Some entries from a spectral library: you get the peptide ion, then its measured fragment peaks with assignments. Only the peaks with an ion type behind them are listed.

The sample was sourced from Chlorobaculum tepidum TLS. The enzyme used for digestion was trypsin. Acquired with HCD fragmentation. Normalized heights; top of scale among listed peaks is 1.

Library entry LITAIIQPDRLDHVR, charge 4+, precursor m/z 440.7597
185.129,0.37 = internal AI
199.181,1.00 = a2
227.175,0.28 = b2
242.150,0.09 = internal IQ
268.166,0.07 = internal ITA-H2O
286.177,0.16 = internal ITA
341.146,0.09 = internal QPD
369.191,0.07 = internal PDR
381.250,0.13 = b4-H2O
398.233,0.24 = y6^2
399.261,0.12 = b4
411.247,0.61 = y3
495.266,0.07 = y8-H2O^2
495.760,0.07 = y8-NH3^2
504.273,0.78 = y8^2
512.346,0.07 = b5
559.297,0.07 = y9-H2O^2
559.792,0.18 = y9-NH3^2
568.303,0.25 = y9^2
597.300,0.16 = internal PDRLD
624.844,0.65 = y10^2
681.385,0.64 = y11^2
716.904,0.22 = y12^2
767.429,0.08 = y13^2
990.510,0.15 = y8-NH3
Certainty: 99%

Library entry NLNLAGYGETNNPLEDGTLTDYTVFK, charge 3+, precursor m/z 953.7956
183.149,0.21 = internal PL-CO
197.128,0.12 = y3^2
200.139,0.75 = a2
211.108,0.16 = b2-NH3
211.144,0.39 = internal PL
228.134,1.00 = b2
294.181,0.65 = y2
299.171,0.19 = internal NLA
340.186,0.24 = internal PLE
342.177,0.36 = b3
393.248,0.23 = y3
455.213,0.24 = internal PLED
455.261,0.29 = b4
494.296,0.30 = y4
657.363,0.31 = y5
772.387,0.21 = y6
799.899,0.20 = y14^2
873.436,0.54 = y7
1087.561,0.20 = y9
1144.583,0.41 = y10
1370.643,0.27 = y12-H2O
1388.654,0.24 = y12
1581.776,0.19 = y14-NH3
1598.785,0.18 = y14
Certainty: 99%